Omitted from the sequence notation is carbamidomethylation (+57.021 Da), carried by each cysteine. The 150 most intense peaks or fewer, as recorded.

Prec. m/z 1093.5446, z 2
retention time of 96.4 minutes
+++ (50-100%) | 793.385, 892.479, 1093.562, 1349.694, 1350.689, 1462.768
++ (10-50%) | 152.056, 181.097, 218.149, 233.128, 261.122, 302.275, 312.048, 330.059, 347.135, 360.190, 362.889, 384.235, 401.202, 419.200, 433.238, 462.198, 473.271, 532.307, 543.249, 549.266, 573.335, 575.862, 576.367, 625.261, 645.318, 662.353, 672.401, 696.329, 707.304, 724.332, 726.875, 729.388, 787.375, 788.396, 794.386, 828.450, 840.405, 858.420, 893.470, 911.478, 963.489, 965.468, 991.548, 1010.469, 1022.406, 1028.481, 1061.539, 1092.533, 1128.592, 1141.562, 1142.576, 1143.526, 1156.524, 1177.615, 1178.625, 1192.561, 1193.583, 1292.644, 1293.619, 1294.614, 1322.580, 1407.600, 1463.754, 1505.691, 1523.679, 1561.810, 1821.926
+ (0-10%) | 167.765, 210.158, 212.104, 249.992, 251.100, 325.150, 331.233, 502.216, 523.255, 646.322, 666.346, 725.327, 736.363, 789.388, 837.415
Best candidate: YSNPYVLGDWVGYVNQLAK, probability 99%
Theoretical neutral mass: 2185.0844 Da | Explained intensity: 41% | Bond coverage: 14 of 18 | From protein: Flavin-binding monooxygenase-like subfamily (Esi_0018_0025, D7FNG3) | Protein positions: 259-277 | Protein's organism: Ectocarpus siliculosus | Observed mass: 2185.075 Da
Fragment annotation: 218.149 [y2], 331.233 [y3], 573.335 [y5], 672.401 [y6], 892.479 [y8], 991.548 [y9], 1177.615 [y10], 1292.644 [y11], 1349.694 [y12], 1462.768 [y13], 1561.810 [y14], 1821.926 [y16], 911.478 [y16^2+], 251.100 [b2], 462.198 [b4], 625.261 [b5], 724.332 [b6], 837.415 [b7], 666.346 [y12-18^2+], 347.135 [b3-18], 707.304 [b6-17], 696.329 [a6], 360.190 [internal PYV], 473.271 [internal PYVL], 645.318 [internal PYVLGD], 646.322 [internal PYVLGD iso1], 1178.625 [y10 iso1], 1350.689 [y12 iso1]

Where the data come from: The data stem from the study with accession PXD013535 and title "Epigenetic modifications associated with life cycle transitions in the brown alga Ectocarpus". Derived from Ectocarpus siliculosus. Conditions of this sample: strain: Ec32; material: histones from isolated nuclei; extract: acid-extracted histones, SDS-PAGE gel band, protease digest. Proteins were digested with trypsin. The measurements used Q Exactive HF-X as the mass spectrometer and HCD for fragmentation.